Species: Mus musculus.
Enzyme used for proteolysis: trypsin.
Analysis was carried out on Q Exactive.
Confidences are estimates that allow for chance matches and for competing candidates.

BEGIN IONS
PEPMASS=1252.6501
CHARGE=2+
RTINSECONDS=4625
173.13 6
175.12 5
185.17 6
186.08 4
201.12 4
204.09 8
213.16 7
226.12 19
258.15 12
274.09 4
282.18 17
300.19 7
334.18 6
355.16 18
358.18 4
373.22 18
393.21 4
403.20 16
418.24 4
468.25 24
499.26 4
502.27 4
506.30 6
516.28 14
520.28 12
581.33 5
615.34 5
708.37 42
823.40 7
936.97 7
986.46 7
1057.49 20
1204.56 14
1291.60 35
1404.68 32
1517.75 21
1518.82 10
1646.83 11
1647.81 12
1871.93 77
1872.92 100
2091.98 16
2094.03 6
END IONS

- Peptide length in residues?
  Number of residues: 22.

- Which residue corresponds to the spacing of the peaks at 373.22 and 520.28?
  The interval measures 147.06 and matches phenylalanine (F), residue mass 147.07.

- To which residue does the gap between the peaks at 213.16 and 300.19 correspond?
  The step is 87.03; serine (S) has residue mass 87.03 and matches it.

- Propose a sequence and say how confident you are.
  - LVSIGYPQELLSFAYDSTFPTR: 0.99

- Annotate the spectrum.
  175.12 -> y1, 373.22 -> y3, 520.28 -> y4, 708.37 -> y6, 823.40 -> y7, 986.46 -> y8, 1057.49 -> y9, 1204.56 -> y10, 1291.60 -> y11, 1404.68 -> y12, 1517.75 -> y13, 1646.83 -> y14, 1871.93 -> y16, 2091.98 -> y18, 213.16 -> b2, 300.19 -> b3, 1518.82 -> b14, 502.27 -> y4-H2O, 282.18 -> b3-H2O, 615.34 -> b6-H2O, 185.17 -> a2, 173.13 -> internal SI-CO, 201.12 -> internal SI, 226.12 -> internal PQ, 258.15 -> internal SIG, 334.18 -> internal IGY, 355.16 -> internal PQE, 468.25 -> internal PQEL, 581.33 -> internal PQELL

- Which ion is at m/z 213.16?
  m/z 213.16 represents b2, namely the first 2 residues (LV), charge 1+.

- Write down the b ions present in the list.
  b2, b3 and b14.

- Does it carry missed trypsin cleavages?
  It has none.

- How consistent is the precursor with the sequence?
  The deviation from the calculated m/z of 1252.6390 is +8.8 ppm.